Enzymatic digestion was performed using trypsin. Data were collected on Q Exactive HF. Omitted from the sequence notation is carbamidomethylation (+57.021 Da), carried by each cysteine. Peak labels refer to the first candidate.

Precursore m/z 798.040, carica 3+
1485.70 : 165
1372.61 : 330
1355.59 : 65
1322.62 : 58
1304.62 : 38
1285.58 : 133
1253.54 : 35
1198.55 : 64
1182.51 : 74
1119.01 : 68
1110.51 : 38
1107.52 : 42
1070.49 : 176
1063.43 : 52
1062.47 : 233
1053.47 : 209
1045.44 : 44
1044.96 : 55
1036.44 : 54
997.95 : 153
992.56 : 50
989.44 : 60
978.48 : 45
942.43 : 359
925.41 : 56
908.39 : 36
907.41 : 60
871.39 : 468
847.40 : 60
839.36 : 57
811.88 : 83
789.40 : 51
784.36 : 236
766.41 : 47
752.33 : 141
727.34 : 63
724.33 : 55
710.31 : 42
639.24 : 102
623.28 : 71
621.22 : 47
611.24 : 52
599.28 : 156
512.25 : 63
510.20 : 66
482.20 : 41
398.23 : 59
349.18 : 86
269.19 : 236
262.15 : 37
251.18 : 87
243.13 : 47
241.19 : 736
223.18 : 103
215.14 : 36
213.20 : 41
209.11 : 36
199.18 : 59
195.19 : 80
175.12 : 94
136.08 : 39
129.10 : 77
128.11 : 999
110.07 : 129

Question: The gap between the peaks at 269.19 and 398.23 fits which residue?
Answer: The peaks are 129.04 apart, matching glutamate (E) with residue mass 129.04.

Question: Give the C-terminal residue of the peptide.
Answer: R, arginine.

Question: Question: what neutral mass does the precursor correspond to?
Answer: 2391.098 Da = 3 × (m/z − 1.00728).

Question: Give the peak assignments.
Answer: 128.11 [a1], 241.19 [a2], 871.39 [y8], 942.43 [y9], 1372.61 [y13], 269.19 [b2], 784.36 [y7], 1062.47 [y20^2], 1053.47 [y10-17], 1070.49 [y10], 1485.70 [y14], 599.28 [y5], 997.95 [y19^2], 1285.58 [y12], 110.07 [H immonium], 175.12 [y1], 251.18 [b2-18], 349.18 [y3], 811.88 [y15^2], 1119.01 [y21^2], 1355.59 [y13-17], 1198.55 [y11], 727.34 [y6], 512.25 [y4], 907.41 [b8], 847.40 [y16^2], 989.44 [y19-17^2], 398.23 [b3], 1322.62 [b12], 925.41 [y9-17], 243.13 [int(LE)], 710.31 [y6-17], 136.08 [Y immonium], 1304.62 [b12-18], 262.15 [y2], 215.14 [int(LE-28)], 209.11 [int(AH)]

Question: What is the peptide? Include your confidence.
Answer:
1) [+42.0106]-LLEGEDAHLSSQQASGQSYSSR	probable